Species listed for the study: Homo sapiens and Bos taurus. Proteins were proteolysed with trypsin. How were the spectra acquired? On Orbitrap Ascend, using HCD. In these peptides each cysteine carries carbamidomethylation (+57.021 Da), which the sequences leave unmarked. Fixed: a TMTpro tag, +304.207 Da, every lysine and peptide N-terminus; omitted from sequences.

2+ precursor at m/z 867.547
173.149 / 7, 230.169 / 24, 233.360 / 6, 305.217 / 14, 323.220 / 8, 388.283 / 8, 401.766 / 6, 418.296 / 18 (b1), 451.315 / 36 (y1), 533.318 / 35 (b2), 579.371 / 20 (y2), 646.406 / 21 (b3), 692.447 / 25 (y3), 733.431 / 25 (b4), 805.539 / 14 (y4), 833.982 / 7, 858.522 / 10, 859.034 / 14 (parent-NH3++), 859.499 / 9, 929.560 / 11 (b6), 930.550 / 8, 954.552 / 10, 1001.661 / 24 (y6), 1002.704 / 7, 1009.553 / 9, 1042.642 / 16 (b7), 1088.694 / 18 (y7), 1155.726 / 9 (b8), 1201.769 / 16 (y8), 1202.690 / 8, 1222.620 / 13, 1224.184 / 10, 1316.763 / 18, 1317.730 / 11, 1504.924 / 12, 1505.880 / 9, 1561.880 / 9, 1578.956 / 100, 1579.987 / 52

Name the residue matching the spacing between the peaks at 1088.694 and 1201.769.
The peaks are 113.075 apart, matching leucine or isoleucine (L/I) with residue mass 113.084.

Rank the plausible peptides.
#1 IDISPVLLQK (0.99)

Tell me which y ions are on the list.
y1, y2, y3, y4, y6, y7 and y8.

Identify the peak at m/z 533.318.
The ion at m/z 533.318 is b2, corresponding to the first 2 residues (ID), charge 1+.

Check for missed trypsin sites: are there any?
There are none.